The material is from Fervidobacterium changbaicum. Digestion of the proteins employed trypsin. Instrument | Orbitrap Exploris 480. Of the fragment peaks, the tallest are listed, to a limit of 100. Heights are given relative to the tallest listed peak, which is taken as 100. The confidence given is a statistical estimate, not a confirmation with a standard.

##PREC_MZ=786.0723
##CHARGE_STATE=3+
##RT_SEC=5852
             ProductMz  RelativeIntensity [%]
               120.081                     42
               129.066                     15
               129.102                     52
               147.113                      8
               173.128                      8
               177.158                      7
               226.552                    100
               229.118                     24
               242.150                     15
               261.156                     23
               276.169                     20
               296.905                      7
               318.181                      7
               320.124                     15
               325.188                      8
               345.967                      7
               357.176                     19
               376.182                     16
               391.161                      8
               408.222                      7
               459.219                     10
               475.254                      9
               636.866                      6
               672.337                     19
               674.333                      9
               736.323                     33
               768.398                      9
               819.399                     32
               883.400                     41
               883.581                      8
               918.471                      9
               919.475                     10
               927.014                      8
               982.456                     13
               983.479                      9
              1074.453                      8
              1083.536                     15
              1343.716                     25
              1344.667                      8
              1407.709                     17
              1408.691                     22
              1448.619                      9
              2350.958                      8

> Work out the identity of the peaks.
120.081,F immonium
129.066,b2
129.102,y1-H2O
147.113,y1
242.150,b3
261.156,y3
318.181,internal FGI
320.124,internal DFG
325.188,internal PNL
357.176,b4
376.182,y4
475.254,y5
672.337,y8-CH4SO
736.323,y8
768.398,y15²⁺
819.399,y9-CH4SO
883.400,y9
918.471,y18-NH3²⁺
982.456,y10
1083.536,y11
1407.709,y14

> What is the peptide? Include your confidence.
GALDFGIFKPNLTVFGGM[+15.9949]VDGGK, probability 99%